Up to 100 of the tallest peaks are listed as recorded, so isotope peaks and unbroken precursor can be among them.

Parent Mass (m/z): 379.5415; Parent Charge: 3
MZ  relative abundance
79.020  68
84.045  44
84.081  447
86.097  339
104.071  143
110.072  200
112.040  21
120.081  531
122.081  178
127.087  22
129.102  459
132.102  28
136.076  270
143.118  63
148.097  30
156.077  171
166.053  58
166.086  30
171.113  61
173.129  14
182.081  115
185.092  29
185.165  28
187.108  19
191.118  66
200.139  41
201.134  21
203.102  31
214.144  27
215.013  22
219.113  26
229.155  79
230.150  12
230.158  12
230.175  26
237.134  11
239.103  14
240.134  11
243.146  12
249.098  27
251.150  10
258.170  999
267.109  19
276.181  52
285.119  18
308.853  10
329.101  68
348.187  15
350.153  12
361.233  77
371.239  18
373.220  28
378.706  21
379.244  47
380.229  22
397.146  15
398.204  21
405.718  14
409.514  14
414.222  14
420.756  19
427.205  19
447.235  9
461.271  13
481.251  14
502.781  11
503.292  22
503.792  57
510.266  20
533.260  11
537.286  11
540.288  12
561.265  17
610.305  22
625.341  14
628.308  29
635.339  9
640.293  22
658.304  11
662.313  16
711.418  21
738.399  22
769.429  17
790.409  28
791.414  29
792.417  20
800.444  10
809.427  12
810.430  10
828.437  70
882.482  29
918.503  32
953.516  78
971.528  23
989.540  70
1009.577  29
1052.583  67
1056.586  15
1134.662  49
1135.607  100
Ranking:
1) FAKKTYLEH - almost certain
Modifications: none | Bond coverage: 8 of 8 | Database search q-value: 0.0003 | Neutral mass: 1135.603 Da | Residues whose order the peaks leave open: none
Peak identities:
120.08  F immonium
84.08  K-NH3 immonium
86.10  L/I immonium
136.08  Y immonium
110.07  H immonium
156.08  y1
989.54  y8
191.12  a2
84.05  E-H2O immonium
918.50  y7
791.41  y6 isotope
790.41  y6
219.11  b2
971.53  y8-H2O
398.20  y3
792.42  y6 2nd isotope
267.11  y2-H2O
285.12  y2
561.27  y4
662.31  y5

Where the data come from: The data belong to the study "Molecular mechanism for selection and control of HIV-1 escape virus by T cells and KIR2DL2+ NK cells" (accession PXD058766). Species in the dataset: Homo sapiens and Human immunodeficiency virus 1. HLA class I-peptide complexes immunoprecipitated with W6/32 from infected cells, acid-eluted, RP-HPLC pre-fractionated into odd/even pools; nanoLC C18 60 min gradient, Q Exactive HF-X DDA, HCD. Sample conditions: strain: CD4.221-C*12:02; material: B lymphoblastoid cells; treatment: HIV-1 NL4-3 PolV472A infection; genotype: virus Pol V472A mutant; time: 3 days post infection; extract: HLA class I peptides (W6/32 immunoprecipitation); fraction: even fraction pool. No protease was added before measurement.